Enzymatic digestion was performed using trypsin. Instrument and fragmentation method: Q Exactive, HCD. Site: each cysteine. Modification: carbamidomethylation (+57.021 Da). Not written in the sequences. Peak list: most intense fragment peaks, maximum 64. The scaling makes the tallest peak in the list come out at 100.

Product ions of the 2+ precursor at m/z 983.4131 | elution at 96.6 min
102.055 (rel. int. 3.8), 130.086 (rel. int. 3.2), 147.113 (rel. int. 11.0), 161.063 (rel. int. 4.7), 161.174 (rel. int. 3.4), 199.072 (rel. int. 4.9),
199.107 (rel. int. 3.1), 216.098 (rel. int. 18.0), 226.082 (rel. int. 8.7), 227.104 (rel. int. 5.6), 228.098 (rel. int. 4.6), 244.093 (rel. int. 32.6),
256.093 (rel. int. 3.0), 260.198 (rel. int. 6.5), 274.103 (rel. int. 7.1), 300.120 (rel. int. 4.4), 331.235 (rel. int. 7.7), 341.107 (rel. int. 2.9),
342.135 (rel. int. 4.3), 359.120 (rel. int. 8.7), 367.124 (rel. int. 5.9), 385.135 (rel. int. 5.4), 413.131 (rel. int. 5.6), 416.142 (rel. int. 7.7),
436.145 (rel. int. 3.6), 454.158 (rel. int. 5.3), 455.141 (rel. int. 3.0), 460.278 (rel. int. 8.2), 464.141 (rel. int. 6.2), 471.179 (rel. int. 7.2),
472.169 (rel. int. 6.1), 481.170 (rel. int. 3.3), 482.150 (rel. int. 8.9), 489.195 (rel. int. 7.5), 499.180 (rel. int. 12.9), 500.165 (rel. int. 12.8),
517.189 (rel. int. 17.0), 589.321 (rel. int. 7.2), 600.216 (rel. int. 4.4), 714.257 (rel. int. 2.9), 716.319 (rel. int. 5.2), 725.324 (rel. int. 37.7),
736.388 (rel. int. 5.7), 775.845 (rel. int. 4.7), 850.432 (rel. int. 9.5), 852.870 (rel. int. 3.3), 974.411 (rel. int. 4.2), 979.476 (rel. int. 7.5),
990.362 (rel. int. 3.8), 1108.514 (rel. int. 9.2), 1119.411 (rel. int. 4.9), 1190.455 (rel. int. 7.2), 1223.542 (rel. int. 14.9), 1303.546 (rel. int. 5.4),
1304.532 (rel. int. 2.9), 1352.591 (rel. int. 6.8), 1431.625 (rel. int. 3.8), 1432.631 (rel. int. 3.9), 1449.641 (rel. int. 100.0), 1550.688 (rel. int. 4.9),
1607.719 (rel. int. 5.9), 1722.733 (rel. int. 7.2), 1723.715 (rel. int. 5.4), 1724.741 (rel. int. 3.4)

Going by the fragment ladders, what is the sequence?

A precursor at m/z 983.4131 with charge 2+ means a neutral mass of 1964.812 Da.

y series, reading in from the C-terminus, initial value water plus a proton (19.018):
y1 147.113: +128.095 = K
y2 260.198: +113.085 = L/I
y3 331.235: +71.037 = A
y4 460.278: +129.043 = E
y5 589.321: +129.043 = E
y6 736.388: +147.067 = F
y7 850.432: +114.044 = N
y8 979.476: +129.044 = E
y9 1108.514: +129.038 = E
y10 1223.542: +115.028 = D
y11 1352.591: +129.049 = E
y12 1449.641: +97.050 = P
y13 1550.688: +101.047 = T
y14 1607.719: +57.031 = G
y15 1722.733: +115.014 = possibly D
End of the y ladder to MH+: 243.09 = possibly D + Q, or E + N, or G + W

b series, N-terminal end first, starting from the mass of a proton (1.007):
b2 244.093: +243.086 = possibly D + Q, or E + N, or G + W
b3 359.120: +115.027 = possibly D
b4 416.142: +57.022 = G
b5 517.189: +101.047 = T

Partial sequence: (243.086 Da)(115.027 Da)GTPEDEENFEEALK. Leu and Ile weigh the same, so both are written L.

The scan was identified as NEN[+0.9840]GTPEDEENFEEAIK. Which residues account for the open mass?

Gap 243.086 -> NE (243.086)
Gap 115.027 -> N[+0.9840] (115.027)
Whole peptide: calculated 1964.812 Da, measured 1964.812.

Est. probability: 99%
Annotated peaks: y1 +K (147.113); y2 +I (260.198); y3 +A (331.235); y4 +E (460.278); y5 +E (589.321); y6 +F (736.388); y7 +N (850.432); y8 +E (979.476); y9 +E (1108.514); y10 +D (1223.542); y11 +E (1352.591); y12 +P (1449.641); y12^2+ (725.324); y13 +T (1550.688); y13^2+ (775.845); y14 +G (1607.719); y15 +N[+0.9840] (1722.733); b2 +NE (244.093); b3 +N[+0.9840] (359.120); b4 +G (416.142); b5 +T (517.189); y1-17 (130.086); y12-18 (1431.625); y12-18^2+ (716.319); y15-18^2+ (852.870); b2-18 (226.082); b3-18 (341.107); b5-18 (499.180); b5-17 (500.165); a2 (216.098); a5 (489.195); precursor-18^2+ (974.411); internal TP (199.107); internal PE (227.104); internal N[+0.9840]GT-18 (256.093); internal N[+0.9840]GT (274.103); internal PEDEE (600.216); internal PEDEEN (714.257); imm E (102.055); y12-18 13C (1432.631)